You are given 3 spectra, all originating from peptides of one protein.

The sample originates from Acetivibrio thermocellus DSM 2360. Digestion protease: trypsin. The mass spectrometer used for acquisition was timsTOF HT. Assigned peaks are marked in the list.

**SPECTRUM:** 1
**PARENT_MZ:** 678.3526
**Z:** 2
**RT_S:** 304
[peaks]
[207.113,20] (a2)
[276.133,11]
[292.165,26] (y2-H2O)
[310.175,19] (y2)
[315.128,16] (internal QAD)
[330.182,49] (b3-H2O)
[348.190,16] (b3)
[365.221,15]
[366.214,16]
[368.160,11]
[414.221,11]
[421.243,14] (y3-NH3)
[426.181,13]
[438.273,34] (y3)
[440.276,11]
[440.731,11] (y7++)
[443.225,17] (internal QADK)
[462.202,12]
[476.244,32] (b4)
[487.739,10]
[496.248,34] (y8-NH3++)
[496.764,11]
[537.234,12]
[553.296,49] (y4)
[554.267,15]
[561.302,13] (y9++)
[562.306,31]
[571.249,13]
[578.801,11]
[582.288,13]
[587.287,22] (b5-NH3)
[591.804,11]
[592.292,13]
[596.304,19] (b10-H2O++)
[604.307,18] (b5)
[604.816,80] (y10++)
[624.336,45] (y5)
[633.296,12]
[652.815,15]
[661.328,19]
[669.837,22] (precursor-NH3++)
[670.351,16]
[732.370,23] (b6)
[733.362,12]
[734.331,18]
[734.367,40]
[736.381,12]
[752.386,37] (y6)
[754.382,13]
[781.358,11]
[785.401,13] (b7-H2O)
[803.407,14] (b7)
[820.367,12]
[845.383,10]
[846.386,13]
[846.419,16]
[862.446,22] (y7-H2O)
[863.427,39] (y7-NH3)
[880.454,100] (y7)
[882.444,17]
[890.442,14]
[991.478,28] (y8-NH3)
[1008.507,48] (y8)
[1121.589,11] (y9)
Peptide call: FSLQQQADKYK
Assignment confidence: 0.99
Other contenders: nothing close

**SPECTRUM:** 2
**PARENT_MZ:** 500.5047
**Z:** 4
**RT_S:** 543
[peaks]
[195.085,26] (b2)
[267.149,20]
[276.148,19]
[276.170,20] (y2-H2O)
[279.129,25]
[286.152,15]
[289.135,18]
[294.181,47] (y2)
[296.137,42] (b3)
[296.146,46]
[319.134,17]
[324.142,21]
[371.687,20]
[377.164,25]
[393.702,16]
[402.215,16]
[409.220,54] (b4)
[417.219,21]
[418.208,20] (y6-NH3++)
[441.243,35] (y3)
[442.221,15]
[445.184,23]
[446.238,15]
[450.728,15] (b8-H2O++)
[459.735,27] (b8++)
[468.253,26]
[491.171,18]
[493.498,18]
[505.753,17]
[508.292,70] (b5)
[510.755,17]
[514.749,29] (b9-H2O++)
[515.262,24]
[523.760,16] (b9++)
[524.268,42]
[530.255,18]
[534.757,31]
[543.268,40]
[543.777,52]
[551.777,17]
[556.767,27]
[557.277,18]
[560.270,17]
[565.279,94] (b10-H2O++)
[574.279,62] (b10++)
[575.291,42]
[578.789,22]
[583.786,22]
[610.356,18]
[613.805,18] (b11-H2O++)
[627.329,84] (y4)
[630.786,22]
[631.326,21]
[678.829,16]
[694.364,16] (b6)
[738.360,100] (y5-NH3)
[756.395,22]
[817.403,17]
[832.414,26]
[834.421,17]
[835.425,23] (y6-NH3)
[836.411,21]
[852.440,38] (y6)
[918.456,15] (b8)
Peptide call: GHTLVWHSQTPQWFFK
Assignment confidence: 0.99
Other contenders: nothing close

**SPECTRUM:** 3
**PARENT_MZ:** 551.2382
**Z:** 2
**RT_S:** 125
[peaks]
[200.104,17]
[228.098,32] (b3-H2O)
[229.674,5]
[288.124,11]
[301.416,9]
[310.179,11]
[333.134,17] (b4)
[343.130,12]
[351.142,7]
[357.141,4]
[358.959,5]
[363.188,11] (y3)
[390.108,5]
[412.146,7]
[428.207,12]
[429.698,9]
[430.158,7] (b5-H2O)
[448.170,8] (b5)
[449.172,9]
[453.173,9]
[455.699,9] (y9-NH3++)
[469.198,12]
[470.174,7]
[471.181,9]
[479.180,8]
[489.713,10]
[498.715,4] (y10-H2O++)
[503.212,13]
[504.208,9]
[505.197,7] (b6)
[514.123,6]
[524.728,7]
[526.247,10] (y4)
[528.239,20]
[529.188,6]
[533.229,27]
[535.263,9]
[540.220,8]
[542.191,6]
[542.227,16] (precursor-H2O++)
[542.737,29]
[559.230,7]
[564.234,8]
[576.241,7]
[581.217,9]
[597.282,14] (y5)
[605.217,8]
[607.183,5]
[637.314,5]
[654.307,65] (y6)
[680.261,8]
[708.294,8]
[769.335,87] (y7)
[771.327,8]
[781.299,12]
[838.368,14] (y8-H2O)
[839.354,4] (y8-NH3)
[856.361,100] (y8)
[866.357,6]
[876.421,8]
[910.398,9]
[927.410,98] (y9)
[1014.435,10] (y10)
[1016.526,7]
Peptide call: SSASDGAYSEK
Assignment confidence: 0.99
Other contenders: nothing close

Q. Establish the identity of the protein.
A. Beta-xylanase (Cthe_0912, A3DDW7).

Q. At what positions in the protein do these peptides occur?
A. SSASDGAYSEK (77-87), GHTLVWHSQTPQWFFK (275-290), FSLQQQADKYK (470-480).

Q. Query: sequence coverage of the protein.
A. 4% (38 of 1077 residues).